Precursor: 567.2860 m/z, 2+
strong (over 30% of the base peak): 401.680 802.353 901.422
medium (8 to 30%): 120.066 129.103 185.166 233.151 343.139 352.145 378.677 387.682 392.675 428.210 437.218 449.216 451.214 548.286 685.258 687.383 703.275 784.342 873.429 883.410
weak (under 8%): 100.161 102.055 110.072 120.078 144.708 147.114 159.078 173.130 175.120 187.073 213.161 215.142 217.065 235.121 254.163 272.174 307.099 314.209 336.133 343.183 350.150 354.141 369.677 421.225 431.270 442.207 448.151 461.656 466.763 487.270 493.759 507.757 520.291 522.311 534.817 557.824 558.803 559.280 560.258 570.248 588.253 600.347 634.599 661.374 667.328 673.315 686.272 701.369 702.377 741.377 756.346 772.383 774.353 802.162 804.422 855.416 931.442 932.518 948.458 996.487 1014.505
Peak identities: 102.055 = a(1); 110.072 = immonium H; 120.066 = y(1); 185.166 = internal VI-CO; 213.161 = internal VI; 215.142 = y(2)-H2O; 233.151 = y(2); 235.121 = internal HP; 314.209 = y(3)-H2O; 336.133 = b(3)-H2O; 343.139 = b(6)-H2O^2; 350.150 = internal PHD; 352.145 = b(6)^2; 354.141 = b(3); 392.675 = b(7)-H2O^2; 401.680 = b(7)^2; 442.207 = b(8)-H2O^2; 449.216 = internal PHDV; 451.214 = b(8)^2; 493.759 = y(9)-H2O^2; 507.757 = b(9)^2; 548.286 = internal PHDVV; 560.258 = a(5); 570.248 = b(5)-H2O; 588.253 = b(5); 661.374 = internal PHDVVI; 774.353 = a(7); 784.342 = b(7)-H2O; 802.353 = b(7); 873.429 = a(8); 883.410 = b(8)-H2O; 901.422 = b(8); 996.487 = b(9)-H2O; 1014.505 = b(9)
Candidate: ESHPHDVVIT [0.99]
Mods: none
Chemical formula: C49H76N14O17
Precursor error: +5.4 ppm
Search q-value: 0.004
Neutral mass: 1132.557 Da
Specificity: one end was not made by the enzyme
Order not shown by the fragments: E1-H3, P4-H5

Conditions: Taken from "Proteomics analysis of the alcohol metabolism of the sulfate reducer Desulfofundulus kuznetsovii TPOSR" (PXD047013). The sample was obtained from Desulfofundulus sp. TPOSR. Recorded for this sample: strain: TPOSR (DSM 110707); genome: GCF_011393055.1; material: cells; treatment: methanol (20 mM) as electron donor; time: mid-exponential phase. Protease used: trypsin. The instrument in this experiment was Orbitrap Exploris 480; ions were fragmented by HCD.